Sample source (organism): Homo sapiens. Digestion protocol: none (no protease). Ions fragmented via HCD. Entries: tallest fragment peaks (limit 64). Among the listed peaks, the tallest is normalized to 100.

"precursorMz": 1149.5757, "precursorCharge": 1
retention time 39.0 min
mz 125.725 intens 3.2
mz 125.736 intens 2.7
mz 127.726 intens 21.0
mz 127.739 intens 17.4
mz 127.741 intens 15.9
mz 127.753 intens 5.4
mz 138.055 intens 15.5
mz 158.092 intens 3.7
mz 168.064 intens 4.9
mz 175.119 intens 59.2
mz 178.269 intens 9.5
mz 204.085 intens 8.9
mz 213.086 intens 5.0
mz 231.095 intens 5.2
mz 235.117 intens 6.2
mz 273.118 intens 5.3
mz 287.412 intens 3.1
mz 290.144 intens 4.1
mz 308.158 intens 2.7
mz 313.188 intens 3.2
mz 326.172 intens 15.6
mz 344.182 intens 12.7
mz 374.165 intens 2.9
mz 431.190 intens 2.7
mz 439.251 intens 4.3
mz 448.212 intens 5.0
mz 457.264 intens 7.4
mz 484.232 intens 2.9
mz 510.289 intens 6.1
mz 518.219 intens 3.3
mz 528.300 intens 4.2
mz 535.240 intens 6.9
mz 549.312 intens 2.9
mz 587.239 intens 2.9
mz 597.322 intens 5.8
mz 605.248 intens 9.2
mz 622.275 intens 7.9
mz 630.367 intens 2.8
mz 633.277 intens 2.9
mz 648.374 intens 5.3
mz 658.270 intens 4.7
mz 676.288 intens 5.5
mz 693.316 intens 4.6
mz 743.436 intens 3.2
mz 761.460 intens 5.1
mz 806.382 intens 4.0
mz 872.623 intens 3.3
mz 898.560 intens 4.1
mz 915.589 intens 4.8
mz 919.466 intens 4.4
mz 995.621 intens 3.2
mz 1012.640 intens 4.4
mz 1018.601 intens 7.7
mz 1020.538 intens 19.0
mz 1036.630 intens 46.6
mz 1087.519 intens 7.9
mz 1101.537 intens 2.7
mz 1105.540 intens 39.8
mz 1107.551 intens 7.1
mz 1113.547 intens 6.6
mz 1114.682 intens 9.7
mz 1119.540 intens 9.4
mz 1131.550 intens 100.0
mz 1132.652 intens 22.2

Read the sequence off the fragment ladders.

The precursor ion (m/z 1149.5757, charge 1+) has a neutral mass of 1148.568 Da.

The y ions, taken from the C-terminus, build up from water plus a proton (19.018):
y1 175.119: +156.101 = R
y2 290.144: +115.025 = D
y4 448.212: +158.068 = possibly A + S, or G + T (order not shown)
y5 535.240: +87.028 = S
y6 622.275: +87.035 = S
y7 693.316: +71.041 = A
y8 806.382: +113.066 = L/I
y9 919.466: +113.084 = L/I
Gap from the last y ion to MH+: 230.11 = possibly E + T, or M + V (order not shown)

The b series is read from the N-terminus and starts from a proton (1.007):
b2 231.095: +230.088 = possibly E + T (order not shown)
b3 344.182: +113.087 = L/I
b4 457.264: +113.082 = L/I
b5 528.300: +71.036 = A

Combined: [gap 230.088]LLASS[gap 158.068]DR. These steps give only the mass of each gap. L = Leu or Ile.

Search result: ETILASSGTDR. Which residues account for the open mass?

ET weighs 230.090, for the gap of 230.088.
GT weighs 158.069, for the gap of 158.068.
Peptide mass: 1148.567 Da (calculated).

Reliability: near certain
Peak labels:
prec-H2O 1131.55
y1 175.12
y10 1020.54
b3 344.18
y6-NH3 605.25
y6 622.28
b4 457.26
y5 535.24
b5-H2O 510.29
b6-H2O 597.32
y7-NH3 676.29
b2 231.10
y4 448.21
y7 693.32
y9 919.47
b5 528.30
y2 290.14
y8 806.38
y5-NH3 518.22